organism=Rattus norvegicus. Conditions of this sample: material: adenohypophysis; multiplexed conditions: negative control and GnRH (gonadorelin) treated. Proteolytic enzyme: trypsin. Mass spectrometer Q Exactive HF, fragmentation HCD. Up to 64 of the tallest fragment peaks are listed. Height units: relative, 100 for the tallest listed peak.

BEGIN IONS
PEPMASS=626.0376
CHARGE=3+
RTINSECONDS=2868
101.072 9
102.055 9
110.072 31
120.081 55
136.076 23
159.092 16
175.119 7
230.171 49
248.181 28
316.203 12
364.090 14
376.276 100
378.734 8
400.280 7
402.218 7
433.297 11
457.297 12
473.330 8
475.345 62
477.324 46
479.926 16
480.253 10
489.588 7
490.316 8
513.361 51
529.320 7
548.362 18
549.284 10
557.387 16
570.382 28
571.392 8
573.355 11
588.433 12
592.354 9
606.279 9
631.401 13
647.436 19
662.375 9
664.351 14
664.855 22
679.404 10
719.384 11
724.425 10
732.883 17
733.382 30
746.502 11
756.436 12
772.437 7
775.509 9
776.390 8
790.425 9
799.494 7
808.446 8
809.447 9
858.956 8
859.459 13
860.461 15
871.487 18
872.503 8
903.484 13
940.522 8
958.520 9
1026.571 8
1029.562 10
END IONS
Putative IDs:
1. (tmt)-VQLWDSATGTLVK(tmt): confident
PTMs: a TMT 6/10/11-plex tag on the N-terminus and a TMT 6/10/11-plex tag on K13
Molecular formula: C80[13C]8H144N18[15N]2O24
Error: +2.0 ppm
Matched intensity: 32%
Bond coverage: 9 of 12
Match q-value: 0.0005
Protein: U3 small nucleolar RNA-associated protein 4 homolog (Utp4, Q5I0C9)
Location: 218-230
Measured neutral mass: 1875.091 Da
Peak identities: 376.276 is y1 +K(tmt), 475.345 is y2 +V, 588.433 is y3 +L, 746.502 is y5 +GT, 457.297 is b2 +(tmt)-VQ, 570.382 is b3 +L, 871.487 is b5 +WD, 958.520 is b6 +S, 1029.562 is b7 +A, 940.522 is b6-18, 101.072 is Q immonium, 159.092 is W immonium, 230.171 is cleaved tag